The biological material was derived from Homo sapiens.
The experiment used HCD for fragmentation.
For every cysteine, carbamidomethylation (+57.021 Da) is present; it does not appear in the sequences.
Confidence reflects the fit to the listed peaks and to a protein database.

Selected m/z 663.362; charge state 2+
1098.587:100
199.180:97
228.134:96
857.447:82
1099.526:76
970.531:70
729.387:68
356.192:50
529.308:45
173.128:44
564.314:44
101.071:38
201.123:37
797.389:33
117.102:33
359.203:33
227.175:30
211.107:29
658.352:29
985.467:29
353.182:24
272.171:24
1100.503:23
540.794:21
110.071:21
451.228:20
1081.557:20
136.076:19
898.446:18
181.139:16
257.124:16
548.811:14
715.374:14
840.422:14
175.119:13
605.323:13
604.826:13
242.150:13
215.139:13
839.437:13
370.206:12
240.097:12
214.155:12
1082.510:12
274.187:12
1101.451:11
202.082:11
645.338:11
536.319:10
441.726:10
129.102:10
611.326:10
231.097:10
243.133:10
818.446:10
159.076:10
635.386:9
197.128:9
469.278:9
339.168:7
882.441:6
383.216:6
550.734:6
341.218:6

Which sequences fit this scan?
#1 VQQLQAEGLSPR [99%]

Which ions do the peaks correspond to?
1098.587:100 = y10
199.180:97 = unassigned
228.134:96 = b2
857.447:82 = y8
1099.526:76 = unassigned
970.531:70 = y9
729.387:68 = y7
356.192:50 = b3
529.308:45 = y5
173.128:44 = int LS-CO
564.314:44 = unassigned
101.071:38 = imm Q
201.123:37 = int LS
797.389:33 = unassigned
117.102:33 = unassigned
359.203:33 = y3
227.175:30 = unassigned
211.107:29 = b2-NH3
658.352:29 = y6
985.467:29 = unassigned
353.182:24 = unassigned
272.171:24 = y2
1100.503:23 = unassigned
540.794:21 = y10-H2O^2
110.071:21 = unassigned
451.228:20 = unassigned
1081.557:20 = y10-NH3
136.076:19 = unassigned
898.446:18 = unassigned
181.139:16 = unassigned
257.124:16 = int QQ
548.811:14 = unassigned
715.374:14 = unassigned
840.422:14 = y8-NH3
175.119:13 = y1
605.323:13 = y11-H2O^2 isotope
604.826:13 = y11-H2O^2
242.150:13 = int QL
215.139:13 = unassigned
839.437:13 = y8-H2O
370.206:12 = int QQL
240.097:12 = unassigned
214.155:12 = int QL-CO
1082.510:12 = unassigned
274.187:12 = unassigned
1101.451:11 = unassigned
202.082:11 = unassigned
645.338:11 = unassigned
536.319:10 = unassigned
441.726:10 = unassigned
129.102:10 = unassigned
611.326:10 = unassigned
231.097:10 = unassigned
243.133:10 = unassigned
818.446:10 = unassigned
159.076:10 = unassigned
635.386:9 = unassigned
197.128:9 = unassigned
469.278:9 = b4
339.168:7 = b3-NH3
882.441:6 = unassigned
383.216:6 = unassigned
550.734:6 = unassigned
341.218:6 = unassigned

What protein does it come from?
Carbonyl reductase [NADPH] 1 (CBR1, P16152), residues 47 to 58; the same sequence is also encoded elsewhere (other genes: 1).

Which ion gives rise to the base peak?
m/z 1098.587 corresponds to y10, i.e. the last 10 residues (QLQAEGLSPR), charge 1+.

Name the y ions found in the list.
y1, y2, y3, y5, y6, y7, y8, y9 and y10.